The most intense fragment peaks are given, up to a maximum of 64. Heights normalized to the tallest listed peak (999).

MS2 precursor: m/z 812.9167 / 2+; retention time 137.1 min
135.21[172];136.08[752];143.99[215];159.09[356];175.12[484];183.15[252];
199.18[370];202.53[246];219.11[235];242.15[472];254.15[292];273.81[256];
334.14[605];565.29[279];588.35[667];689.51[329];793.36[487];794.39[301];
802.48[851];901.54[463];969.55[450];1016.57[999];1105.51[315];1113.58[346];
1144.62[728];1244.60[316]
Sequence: AFDFQDVTLGSVLGR - 99%
Modifications: none; Formula: C73H113N19O23; Calculated mass: 1623.8257 Da; Share of listed intensity explained: 45%; Backbone bonds with an ion: 8 of 14; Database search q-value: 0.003; Source protein: Peroxisomal acyl-coenzyme A oxidase 1 (ACOX1, Q15067); Species: Homo sapiens; Termini: one end was not made by the enzyme; Residues the ladder does not order: A1-F2, T8-L9, G10-G14
Explained peaks: y1 at 175.12, y6 at 588.35, y8 at 802.48, y9 at 901.54, y10 at 1016.57, y11 at 1144.62, b2 at 219.11, b3 at 334.14

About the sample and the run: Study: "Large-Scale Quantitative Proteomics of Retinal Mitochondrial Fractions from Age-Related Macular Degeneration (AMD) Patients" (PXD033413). The sample originates from Homo sapiens. Conditions of this sample: material: retinal pigment epithelium, organelle-enriched fraction; clinical group: no AMD (Minnesota Grading System stage 1). Protease: trypsin. For these measurements the instrument was Orbitrap Fusion Lumos.